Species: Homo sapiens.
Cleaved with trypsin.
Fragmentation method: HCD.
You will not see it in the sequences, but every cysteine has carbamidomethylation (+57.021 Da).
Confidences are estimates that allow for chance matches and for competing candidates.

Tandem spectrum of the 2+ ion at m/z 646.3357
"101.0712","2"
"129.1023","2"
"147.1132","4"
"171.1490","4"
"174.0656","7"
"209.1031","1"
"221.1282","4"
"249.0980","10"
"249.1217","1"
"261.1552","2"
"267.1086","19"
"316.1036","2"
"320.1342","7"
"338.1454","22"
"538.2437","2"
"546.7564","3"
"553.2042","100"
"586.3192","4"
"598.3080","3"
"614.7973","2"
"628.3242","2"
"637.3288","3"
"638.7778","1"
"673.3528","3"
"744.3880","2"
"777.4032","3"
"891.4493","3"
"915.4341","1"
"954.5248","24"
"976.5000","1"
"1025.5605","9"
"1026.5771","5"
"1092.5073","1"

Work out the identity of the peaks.
m/z 147.11: y1
m/z 261.16: y2
m/z 586.32: y5
m/z 673.35: y6
m/z 744.39: y7
m/z 954.52: y9
m/z 1025.56: y10
m/z 267.11: b2
m/z 338.15: b3
m/z 129.10: y1-H2O
m/z 249.10: b2-H2O
m/z 320.13: b3-H2O
m/z 637.33: p-H2O++
m/z 209.10: int HA

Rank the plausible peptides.
EHAPLASPVENK
How sure: confident, 99%